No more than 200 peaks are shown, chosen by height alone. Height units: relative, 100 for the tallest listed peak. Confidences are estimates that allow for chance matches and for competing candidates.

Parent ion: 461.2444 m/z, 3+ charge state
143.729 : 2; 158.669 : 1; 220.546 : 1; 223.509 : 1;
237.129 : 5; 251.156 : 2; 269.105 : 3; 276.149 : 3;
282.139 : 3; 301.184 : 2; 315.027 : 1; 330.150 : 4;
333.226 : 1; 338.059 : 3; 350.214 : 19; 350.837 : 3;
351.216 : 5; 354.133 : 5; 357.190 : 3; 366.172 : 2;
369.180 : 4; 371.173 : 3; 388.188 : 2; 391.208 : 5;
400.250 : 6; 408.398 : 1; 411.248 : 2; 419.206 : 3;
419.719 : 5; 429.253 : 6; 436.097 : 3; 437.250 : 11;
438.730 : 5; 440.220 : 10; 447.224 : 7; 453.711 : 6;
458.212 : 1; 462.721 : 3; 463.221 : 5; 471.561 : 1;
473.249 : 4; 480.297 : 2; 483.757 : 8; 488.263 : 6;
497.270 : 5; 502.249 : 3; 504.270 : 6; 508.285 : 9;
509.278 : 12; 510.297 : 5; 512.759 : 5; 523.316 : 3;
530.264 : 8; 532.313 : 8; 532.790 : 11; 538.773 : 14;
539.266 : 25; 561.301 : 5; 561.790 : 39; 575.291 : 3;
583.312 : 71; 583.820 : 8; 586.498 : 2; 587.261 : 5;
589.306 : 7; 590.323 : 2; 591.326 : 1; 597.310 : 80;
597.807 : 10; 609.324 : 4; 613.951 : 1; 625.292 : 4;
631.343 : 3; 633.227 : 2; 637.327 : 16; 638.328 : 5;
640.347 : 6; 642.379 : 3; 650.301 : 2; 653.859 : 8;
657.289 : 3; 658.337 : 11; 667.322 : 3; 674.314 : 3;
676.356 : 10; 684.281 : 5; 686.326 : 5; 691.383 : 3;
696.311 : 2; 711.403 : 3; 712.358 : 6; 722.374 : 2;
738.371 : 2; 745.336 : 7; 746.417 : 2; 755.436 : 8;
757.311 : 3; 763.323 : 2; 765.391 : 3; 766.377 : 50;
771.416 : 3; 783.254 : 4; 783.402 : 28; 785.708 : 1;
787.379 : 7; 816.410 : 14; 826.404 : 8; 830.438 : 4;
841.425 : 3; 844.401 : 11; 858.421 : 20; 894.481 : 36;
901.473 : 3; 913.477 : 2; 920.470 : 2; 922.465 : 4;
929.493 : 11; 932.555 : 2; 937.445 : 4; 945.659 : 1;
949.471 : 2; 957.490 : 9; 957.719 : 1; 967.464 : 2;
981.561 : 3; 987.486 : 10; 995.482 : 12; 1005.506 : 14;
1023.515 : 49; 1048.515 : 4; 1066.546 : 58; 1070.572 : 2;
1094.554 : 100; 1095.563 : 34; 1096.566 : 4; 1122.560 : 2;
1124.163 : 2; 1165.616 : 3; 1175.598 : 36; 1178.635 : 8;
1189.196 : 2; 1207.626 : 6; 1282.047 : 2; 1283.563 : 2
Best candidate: VHLSAEEKEAVLG [0.99]
Modified residues: none | Theoretical neutral mass: 1380.7249 Da | Mass error: -9.8 ppm | Explained intensity: 48% | Precursor neutral mass: 1380.711 Da
Fragment annotation: 350.214 b3 | 351.216 b3 isotope | 437.250 b4 | 438.730 b8-H2O++ | 473.249 y9++ | 488.263 y5 | 508.285 b5 | 538.773 b10-H2O++ | 539.266 b10-NH3++ | 597.310 b11++ | 597.807 b11++ isotope | 637.327 b6 | 638.328 b6 isotope | 653.859 b12++ | 766.377 b7 | 894.481 b8 | 1005.506 b9-H2O | 1023.515 b9 | 1066.546 a10 | 1094.554 b10 | 1095.563 b10 isotope | 1096.566 b10 2nd isotope | 1175.598 b11-H2O

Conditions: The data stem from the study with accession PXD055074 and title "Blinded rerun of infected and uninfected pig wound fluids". The specimen is from Sus scrofa domesticus. enzyme=trypsin. MS used: timsTOF HT.